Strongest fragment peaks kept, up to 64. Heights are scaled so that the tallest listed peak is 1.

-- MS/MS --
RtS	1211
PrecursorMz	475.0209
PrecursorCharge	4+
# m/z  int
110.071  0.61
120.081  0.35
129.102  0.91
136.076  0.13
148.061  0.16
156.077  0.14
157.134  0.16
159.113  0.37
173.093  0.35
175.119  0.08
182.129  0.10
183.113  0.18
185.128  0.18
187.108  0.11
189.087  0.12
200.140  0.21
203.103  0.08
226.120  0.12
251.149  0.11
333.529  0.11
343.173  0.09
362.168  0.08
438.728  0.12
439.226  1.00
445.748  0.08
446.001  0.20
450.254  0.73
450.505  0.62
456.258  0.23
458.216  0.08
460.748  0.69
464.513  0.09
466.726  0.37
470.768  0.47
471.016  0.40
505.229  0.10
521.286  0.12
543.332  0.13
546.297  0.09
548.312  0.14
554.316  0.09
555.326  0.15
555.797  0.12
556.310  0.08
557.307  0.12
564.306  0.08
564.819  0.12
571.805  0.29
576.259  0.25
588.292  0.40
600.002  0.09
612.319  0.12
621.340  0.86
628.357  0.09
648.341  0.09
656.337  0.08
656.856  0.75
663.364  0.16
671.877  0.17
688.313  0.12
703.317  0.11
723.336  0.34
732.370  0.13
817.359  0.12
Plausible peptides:
* ARDLVSKEGFRRARHV (prob. 0.99)
Theoretical neutral mass: 1896.0554 Da | Precursor error: -0.5 ppm | Matched intensity: 38% | Backbone bonds with an ion: 8 of 15 | Protein: Galactokinase (GALK1, P51570) | Taxon: Homo sapiens | Residues whose order the peaks leave open: A1-R2, G9-R14, H15-V16
Identified fragments: 110.071 -> immonium H, 120.081 -> immonium F, 333.529 -> y(8)^3+, 343.173 -> b(3), 439.226 -> b(4)-NH3, 450.254 -> b(8)^2+, 456.258 -> b(4), 470.768 -> p-NH3^4+, 471.016 -> p-NH3^4+ 13C, 548.312 -> b(14)^3+, 555.326 -> b(5), 555.797 -> y(9)-NH3^2+, 557.307 -> y(14)^3+, 564.306 -> y(9)^2+, 621.340 -> b(11)-H2O^2+, 628.357 -> y(10)^2+, 663.364 -> y(11)-NH3^2+, 671.877 -> y(11)^2+

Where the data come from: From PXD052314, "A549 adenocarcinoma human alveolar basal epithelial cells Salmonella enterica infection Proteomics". Species listed for the study: Escherichia coli and Homo sapiens. Sample details: strain: A549; material: cells. Protease digestion: not performed. Spectra were recorded on Orbitrap Exploris 480 using HCD fragmentation.